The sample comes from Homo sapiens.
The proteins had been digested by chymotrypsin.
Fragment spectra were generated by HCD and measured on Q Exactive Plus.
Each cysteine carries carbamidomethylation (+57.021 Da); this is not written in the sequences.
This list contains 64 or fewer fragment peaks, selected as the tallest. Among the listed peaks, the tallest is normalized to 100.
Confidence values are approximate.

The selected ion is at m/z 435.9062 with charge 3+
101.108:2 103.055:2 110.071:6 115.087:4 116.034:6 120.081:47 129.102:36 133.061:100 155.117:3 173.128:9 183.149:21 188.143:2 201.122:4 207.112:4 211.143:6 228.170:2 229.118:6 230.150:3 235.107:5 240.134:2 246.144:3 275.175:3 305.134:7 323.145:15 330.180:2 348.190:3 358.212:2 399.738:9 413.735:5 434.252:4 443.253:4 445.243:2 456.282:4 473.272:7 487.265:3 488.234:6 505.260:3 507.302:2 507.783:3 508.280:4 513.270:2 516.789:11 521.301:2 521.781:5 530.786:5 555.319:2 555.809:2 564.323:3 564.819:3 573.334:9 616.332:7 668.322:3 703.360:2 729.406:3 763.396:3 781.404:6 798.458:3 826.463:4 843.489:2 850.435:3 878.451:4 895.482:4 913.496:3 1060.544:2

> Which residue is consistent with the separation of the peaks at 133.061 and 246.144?
Measured gap 113.083 versus residue mass 113.084: a match to leucine or isoleucine (L/I).

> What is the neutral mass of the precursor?
1304.697 Da [(m/z − 1.00728) × 3].

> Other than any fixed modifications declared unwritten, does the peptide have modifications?
No.

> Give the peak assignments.
ion	m/z
a1	101.108
y1-NH3	116.034
Imm-F	120.081
y1	133.061
internal SL-CO	173.128
internal PI-CO	183.149
internal SL	201.122
internal FS-CO	207.112
internal PI	211.143
y2-NH3	229.118
b2	230.150
internal FS	235.107
y2	246.144
b6-H2O^2	348.190
internal PIF	358.212
b7^2	413.735
internal PIFS	445.243
b8^2	487.265
b4	488.234
b9-H2O^2	521.781
b9^2	530.786
b5	616.332
b7	826.463

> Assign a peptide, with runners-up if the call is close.
KTEEKPIFSLN [firm, 99%]